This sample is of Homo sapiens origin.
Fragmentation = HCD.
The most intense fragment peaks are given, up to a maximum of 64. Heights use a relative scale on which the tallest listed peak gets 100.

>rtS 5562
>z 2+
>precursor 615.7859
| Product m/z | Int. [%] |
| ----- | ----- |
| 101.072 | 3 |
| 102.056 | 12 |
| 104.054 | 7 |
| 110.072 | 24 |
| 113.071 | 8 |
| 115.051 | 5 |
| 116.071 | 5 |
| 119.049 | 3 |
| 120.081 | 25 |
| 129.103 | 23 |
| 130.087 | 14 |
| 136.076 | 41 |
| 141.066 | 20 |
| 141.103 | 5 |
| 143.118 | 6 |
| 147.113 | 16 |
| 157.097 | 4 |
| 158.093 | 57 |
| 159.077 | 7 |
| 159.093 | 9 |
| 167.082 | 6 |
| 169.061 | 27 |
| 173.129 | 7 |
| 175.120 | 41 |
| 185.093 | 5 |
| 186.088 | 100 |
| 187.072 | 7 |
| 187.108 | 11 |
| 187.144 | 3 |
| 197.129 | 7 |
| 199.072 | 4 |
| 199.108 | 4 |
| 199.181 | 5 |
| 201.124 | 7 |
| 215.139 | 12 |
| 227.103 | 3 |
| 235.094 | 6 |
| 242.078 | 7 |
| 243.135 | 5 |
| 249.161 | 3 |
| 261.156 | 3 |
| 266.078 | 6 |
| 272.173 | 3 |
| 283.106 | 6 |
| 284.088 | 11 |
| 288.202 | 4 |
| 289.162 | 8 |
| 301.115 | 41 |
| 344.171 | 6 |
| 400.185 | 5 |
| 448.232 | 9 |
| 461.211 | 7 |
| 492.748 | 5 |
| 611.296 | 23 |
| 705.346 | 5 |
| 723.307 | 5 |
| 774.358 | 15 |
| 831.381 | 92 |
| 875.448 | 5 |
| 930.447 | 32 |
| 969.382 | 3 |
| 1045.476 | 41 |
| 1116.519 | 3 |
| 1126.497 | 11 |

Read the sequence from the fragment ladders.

Neutral mass 1229.557 Da (precursor m/z 615.7859, 2+).

y ions, from the C-terminus, starting at water plus a proton (19.018):
y1 175.120: +156.102 = R
y3 448.232: +273.112 = a mass that would fit C(+57.02) + L/I, or S + W
y4 611.296: +163.064 = Y
y5 774.358: +163.062 = Y
y6 831.381: +57.023 = G
y7 930.447: +99.066 = V
y8 1045.476: +115.029 = D
y9 1116.519: +71.043 = A
Last y -> MH+ (whole peptide): 114.05 = N

b ladder (N-terminus first), start = proton (1.007):
b2 186.088: +185.081 = a mass that would fit A + N, or G + Q
b3 301.115: +115.027 = D
b4 400.185: +99.070 = V

Sequence with mass gaps: NADVGYY{273.112}R.

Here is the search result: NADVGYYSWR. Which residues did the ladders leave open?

SW accounts for the 273.112 gap (calc. 273.111).
Whole peptide: calculated 1229.547 Da, measured 1229.557.

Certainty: near certain
Peak annotations:
internal VG-CO 129.103
imm Y 136.076
internal VG 157.097
a2+ 158.093
internal AD-CO 159.077
imm W 159.093
b2-NH3+ 169.061
y1+ 175.120
b2+ 186.088
internal AD 187.072
b3-H2O+ 283.106
b3-NH3+ 284.088
b3+ 301.115
y2-NH3+ 344.171
b4+ 400.185
y3+ 448.232
y4+ 611.296
y5+ 774.358
y6+ 831.381
y7+ 930.447
y8+ 1045.476
y9+ 1116.519